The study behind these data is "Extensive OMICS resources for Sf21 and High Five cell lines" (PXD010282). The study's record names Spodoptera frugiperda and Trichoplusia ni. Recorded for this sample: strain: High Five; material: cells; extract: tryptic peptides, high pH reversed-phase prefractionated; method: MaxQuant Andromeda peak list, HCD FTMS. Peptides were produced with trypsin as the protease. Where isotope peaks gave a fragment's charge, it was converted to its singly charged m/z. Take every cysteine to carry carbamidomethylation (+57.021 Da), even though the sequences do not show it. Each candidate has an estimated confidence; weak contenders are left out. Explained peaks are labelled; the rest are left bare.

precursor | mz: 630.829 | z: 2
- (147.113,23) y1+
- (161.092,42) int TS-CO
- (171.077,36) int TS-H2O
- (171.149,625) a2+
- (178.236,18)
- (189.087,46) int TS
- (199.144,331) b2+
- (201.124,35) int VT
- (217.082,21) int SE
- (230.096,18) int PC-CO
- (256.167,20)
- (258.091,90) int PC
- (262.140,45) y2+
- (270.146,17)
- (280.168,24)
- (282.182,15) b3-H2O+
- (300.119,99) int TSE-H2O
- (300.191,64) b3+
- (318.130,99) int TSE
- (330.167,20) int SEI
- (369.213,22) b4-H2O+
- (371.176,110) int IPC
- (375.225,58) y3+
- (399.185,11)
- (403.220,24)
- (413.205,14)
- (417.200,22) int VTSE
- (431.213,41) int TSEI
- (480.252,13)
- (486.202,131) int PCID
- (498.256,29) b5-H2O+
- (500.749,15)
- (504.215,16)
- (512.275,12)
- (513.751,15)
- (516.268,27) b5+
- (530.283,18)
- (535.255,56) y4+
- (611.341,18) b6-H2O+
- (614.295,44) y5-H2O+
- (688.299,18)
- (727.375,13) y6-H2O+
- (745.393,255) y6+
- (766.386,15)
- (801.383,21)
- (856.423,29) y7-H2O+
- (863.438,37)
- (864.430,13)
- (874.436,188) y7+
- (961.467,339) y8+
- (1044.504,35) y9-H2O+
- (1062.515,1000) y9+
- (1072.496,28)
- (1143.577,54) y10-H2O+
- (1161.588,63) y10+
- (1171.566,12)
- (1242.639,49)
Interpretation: VVTSEIPCIDK
Confidence in the match: 99%
Elemental formula: C54H93N13O19S
Matched intensity: 91%
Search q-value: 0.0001
Residues the ladder does not order: I6-P7